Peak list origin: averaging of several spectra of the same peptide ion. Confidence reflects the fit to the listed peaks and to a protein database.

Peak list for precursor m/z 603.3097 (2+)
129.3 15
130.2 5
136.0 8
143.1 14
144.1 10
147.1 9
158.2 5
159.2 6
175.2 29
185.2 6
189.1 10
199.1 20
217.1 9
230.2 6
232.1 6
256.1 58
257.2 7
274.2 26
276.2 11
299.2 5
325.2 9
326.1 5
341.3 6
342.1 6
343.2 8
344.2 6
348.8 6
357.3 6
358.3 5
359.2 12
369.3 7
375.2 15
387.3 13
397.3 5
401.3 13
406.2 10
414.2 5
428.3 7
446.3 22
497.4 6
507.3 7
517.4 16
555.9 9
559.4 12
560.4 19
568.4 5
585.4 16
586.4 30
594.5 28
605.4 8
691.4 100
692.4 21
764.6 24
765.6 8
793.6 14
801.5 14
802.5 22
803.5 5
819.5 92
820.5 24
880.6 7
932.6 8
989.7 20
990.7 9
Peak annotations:
y1-NH3	158.2
y1	175.2
a2	189.1
b2-H2O	199.1
b2	217.1
b3-H2O	256.1
b3	274.2
y2	276.2
y3-H2O	357.3
a4	359.2
b4-H2O	369.3
y3	375.2
b4	387.3
y4-H2O	428.3
y4	446.3
b5-H2O	497.4
y5	517.4
y6-H2O	586.4
p-H2O++	594.5
y7	691.4
y7 M+1	692.4
y8	819.5
y8 M+1	820.5
y9	932.6
y10	989.7
y10 M+1	990.7
Candidate: DTGLQSSAAVTR
Estimated probability: 99%
Alternatives: none in contention
PTMs: none
Chemical formula: C48H84N16O20
Calculated mass: 1204.6048 Da
Share of listed intensity explained: 63%
Backbone bonds with an ion: 9 of 11

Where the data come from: The sample comes from Zea mays. Fragmentation mode: HCD. Fragments were measured at unit resolution, so match them within 0.5 m/z.